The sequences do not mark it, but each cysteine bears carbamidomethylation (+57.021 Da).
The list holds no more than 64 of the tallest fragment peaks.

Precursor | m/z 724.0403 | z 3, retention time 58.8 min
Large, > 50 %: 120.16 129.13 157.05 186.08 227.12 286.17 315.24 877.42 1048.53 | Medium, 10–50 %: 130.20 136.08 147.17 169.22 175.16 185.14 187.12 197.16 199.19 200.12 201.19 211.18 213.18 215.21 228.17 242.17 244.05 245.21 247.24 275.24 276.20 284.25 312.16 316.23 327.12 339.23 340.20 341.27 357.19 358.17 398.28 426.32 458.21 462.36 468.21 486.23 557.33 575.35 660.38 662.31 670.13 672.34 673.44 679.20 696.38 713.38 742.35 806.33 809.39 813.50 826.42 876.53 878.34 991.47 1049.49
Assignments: 147.17 = y1 +K, 315.24 = y3 +PA, 462.36 = y4 +M(ox), 575.35 = y5 +I, 662.31 = y6 +S, 806.33 = y8 +GS, 877.42 = y9 +A, 129.13 = b2 +AG, 242.17 = b3 +L, 357.19 = b4 +N(deam), 486.23 = b5 +E, 713.38 = b7 +IN, 826.42 = b8 +L, 200.12 = y2-H2O, 557.33 = y5-H2O, 339.23 = b4-H2O, 340.20 = b4-NH3, 468.21 = b5-H2O, 696.38 = b7-NH3, 809.39 = b8-NH3, 458.21 = a5, 878.34 = y9 M+1
Potential peptides:
- AGLN(deam)EINLPELQAGSSIM(ox)PAK | 0.95
Modified residues: deamidation on N4 and oxidation on M18
Bonds covered: 13 of 20
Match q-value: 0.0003
From protein: Aspartate ammonia-lyase (aspA, Q8XDS0)
Location: 307-327
Organism: Escherichia coli

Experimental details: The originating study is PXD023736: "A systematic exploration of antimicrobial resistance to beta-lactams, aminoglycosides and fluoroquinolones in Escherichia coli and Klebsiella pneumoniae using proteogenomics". Sample origin: Escherichia coli. For digestion, trypsin was used. Data were collected with HCD fragmentation on Orbitrap Fusion Lumos. The fragment scans are low resolution (about ±0.5 m/z).